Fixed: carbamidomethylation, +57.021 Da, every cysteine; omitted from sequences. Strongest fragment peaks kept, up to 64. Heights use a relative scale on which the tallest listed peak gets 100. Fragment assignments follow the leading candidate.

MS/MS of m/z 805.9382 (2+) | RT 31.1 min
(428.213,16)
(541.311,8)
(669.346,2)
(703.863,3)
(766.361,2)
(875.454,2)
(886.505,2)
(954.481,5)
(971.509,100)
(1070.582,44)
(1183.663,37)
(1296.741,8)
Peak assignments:
* 428.213 = b(4)
* 954.481 = y(8)-NH3
* 971.509 = y(8)
* 1070.582 = y(9)
* 1183.663 = y(10)
* 1296.741 = y(11)
Likeliest peptide: NEALIVPGYTHLQR
Confidence: 0.90
Next best: none
Formula: C72H115N21O21; Error: +2.6 ppm; Intensity explained: 92%; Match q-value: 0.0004; Precursor neutral mass: 1609.862 Da; Stretches of unproven order: N1-A3, P7-R14

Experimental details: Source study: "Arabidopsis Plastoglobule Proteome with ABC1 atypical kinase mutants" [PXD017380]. The sample was obtained from Arabidopsis thaliana. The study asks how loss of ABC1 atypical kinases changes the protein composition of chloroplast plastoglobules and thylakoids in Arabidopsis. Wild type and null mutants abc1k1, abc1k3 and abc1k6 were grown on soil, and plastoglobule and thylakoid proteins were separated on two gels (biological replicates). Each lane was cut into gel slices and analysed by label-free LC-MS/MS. Cleavage enzyme: trypsin. Note that the instrument was Q Exactive.